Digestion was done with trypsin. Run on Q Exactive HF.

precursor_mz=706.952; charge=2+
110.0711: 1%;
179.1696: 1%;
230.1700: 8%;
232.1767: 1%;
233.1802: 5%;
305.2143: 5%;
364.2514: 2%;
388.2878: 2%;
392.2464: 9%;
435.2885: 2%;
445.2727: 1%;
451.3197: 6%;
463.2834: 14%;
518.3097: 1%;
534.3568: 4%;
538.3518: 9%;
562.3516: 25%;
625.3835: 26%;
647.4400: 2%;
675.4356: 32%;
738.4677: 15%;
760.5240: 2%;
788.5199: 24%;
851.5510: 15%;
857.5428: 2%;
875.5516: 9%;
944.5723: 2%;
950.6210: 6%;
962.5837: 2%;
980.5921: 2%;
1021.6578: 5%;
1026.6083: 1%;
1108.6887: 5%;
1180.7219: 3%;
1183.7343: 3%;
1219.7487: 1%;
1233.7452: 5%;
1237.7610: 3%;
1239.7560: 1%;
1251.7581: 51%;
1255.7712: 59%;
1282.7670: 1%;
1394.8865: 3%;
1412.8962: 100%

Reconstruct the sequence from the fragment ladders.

The 2+ precursor at m/z 706.952 corresponds to a neutral mass of 1411.889 Da.

Take water plus a proton (19.018) as the start and read the y series from the C-terminus:
y1 451.3197: +432.3019 = K(+304.21)
y2 538.3518: +87.0321 = S
y3 625.3835: +87.0317 = S
y4 738.4677: +113.0842 = L/I
y5 851.5510: +113.0833 = L/I
y6 950.6210: +99.0700 = V
y7 1021.6578: +71.0368 = A
Step from the last y ion to MH+: 391.24 = S with the terminal +304.21

b series, read from the N-terminus, beginning at a proton (1.007):
b1 392.2464: +391.2391 = S with the terminal +304.21
b2 463.2834: +71.0370 = A
b3 562.3516: +99.0682 = V
b4 675.4356: +113.0840 = L/I
b5 788.5199: +113.0843 = L/I
b6 875.5516: +87.0317 = S
b7 962.5837: +87.0321 = S
Subtracting water and the last b ion from MH+: 432.30 = K(+304.21)

The matched peptide is [TMTpro]-SAVLISSK[TMTpro], calculated mass 1411.890 Da. The ladders do not distinguish L from I.

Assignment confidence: firm
Annotation: {"451.3197": "y1", "538.3518": "y2", "625.3835": "y3", "738.4677": "y4", "851.5510": "y5", "950.6210": "y6", "1021.6578": "y7", "392.2464": "b1", "463.2834": "b2", "562.3516": "b3", "675.4356": "b4", "788.5199": "b5", "875.5516": "b6", "962.5837": "b7", "445.2727": "b2-18", "857.5428": "b6-18", "944.5723": "b7-18", "364.2514": "a1", "435.2885": "a2", "534.3568": "a3", "647.4400": "a4", "760.5240": "a5", "1412.8962": "parent", "305.2143": "whole tag"}